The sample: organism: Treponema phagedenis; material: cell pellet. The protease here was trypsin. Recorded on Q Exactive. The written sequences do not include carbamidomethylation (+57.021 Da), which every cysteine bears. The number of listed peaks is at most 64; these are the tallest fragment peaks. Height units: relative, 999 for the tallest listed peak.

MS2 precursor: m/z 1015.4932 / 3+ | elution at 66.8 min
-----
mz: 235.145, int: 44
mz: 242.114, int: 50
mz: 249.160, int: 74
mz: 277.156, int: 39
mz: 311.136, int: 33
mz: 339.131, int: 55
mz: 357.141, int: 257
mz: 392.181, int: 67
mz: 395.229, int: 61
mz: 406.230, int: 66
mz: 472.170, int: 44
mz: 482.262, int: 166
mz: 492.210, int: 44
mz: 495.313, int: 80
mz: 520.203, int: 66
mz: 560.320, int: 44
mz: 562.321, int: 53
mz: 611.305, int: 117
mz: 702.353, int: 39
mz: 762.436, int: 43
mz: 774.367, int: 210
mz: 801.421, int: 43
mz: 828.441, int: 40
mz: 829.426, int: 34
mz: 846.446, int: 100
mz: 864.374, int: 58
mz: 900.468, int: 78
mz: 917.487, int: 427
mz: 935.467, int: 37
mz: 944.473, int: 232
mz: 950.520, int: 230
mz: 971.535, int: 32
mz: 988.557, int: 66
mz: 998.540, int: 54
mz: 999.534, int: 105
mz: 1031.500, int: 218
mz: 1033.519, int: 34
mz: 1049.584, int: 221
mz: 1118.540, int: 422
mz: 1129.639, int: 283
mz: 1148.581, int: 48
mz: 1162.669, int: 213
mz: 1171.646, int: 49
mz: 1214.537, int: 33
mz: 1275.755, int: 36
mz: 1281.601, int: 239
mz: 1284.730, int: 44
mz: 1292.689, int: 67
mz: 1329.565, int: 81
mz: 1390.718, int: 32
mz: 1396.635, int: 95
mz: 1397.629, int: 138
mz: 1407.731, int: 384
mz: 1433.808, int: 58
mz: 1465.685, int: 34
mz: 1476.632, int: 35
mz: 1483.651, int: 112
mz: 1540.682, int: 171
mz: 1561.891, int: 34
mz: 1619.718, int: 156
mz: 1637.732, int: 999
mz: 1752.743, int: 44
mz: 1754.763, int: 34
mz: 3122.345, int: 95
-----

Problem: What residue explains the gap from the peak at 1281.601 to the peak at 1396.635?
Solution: With a residue mass of 115.027, aspartate (D) matches the gap of 115.034.

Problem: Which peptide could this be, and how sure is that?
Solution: KNLGFNTAAVLYDPGSDYSSGLYESFTK (near certain, 99%)

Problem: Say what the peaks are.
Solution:
- internal-PGS, 242.114
- internal-LY-CO, 249.160
- internal-LY, 277.156
- internal-DPGS, 357.141
- internal-LYD, 392.181
- y3, 395.229
- y4, 482.262
- internal-PGSDY, 520.203
- b5, 560.320
- y5, 611.305
- y6, 774.367
- b8-H2O, 828.441
- b8-NH3, 829.426
- b8, 846.446
- b9, 917.487
- y8, 944.473
- b10-H2O, 998.540
- b10-NH3, 999.534
- y9, 1031.500
- y10, 1118.540
- b11, 1129.639
- y11, 1281.601
- b12, 1292.689
- y12, 1396.635
- y12 iso1, 1397.629
- b13, 1407.731
- y13, 1483.651
- y14, 1540.682
- y15-H2O, 1619.718
- y15, 1637.732

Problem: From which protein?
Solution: Receptor family ligand-binding protein (TPHV1_500009, A0A0B7H1S7, Treponema phagedenis), residues 168 to 195; number of other genes with the same peptide: 1.

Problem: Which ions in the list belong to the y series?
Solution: y3, y4, y5, y6, y8, y9, y10, y11, y12, y13, y14 and y15.

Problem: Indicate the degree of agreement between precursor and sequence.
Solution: The m/z calculates to 1015.4890, so the error is +4.2 ppm.